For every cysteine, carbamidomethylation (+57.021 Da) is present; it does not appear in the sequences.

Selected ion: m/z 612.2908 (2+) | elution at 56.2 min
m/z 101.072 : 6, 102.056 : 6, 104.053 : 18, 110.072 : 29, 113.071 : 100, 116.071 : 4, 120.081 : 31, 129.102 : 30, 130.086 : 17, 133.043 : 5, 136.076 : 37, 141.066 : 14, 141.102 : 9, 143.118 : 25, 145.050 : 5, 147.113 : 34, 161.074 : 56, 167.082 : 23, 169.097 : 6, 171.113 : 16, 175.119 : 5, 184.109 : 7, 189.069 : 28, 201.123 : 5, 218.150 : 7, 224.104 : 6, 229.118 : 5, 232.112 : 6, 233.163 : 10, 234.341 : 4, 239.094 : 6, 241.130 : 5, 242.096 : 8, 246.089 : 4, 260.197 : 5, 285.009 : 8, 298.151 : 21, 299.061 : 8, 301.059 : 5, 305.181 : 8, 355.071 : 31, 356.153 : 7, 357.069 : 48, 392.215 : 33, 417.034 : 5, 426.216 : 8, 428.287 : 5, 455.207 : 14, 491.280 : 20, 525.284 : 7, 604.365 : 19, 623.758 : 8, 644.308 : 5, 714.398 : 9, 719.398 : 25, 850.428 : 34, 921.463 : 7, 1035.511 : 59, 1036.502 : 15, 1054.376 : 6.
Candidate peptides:
1. GMGGAMDLVSSAK [99%]
Chemical formula: C49H86N14O18S2
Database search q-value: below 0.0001
Species: Homo sapiens
Neutral mass: 1222.567 Da
Residues whose order the peaks leave open: G1-M2
Fragment ions: immonium M at 104.053, y1-H2O at 129.102, y1-NH3 at 130.086, y1 at 147.113, a2 at 161.074, b2 at 189.069, y2-NH3 at 201.123, y2 at 218.150, b3 at 246.089, y3 at 305.181, y4 at 392.215, y5 at 491.280, y6 at 604.365, y7 at 719.398, y8 at 850.428, y9 at 921.463, y11 at 1035.511

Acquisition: The sample is from Homo sapiens. Sample conditions: strain: U2OS; material: cells. Protein digestion was performed with trypsin. Spectra were acquired on Q Exactive.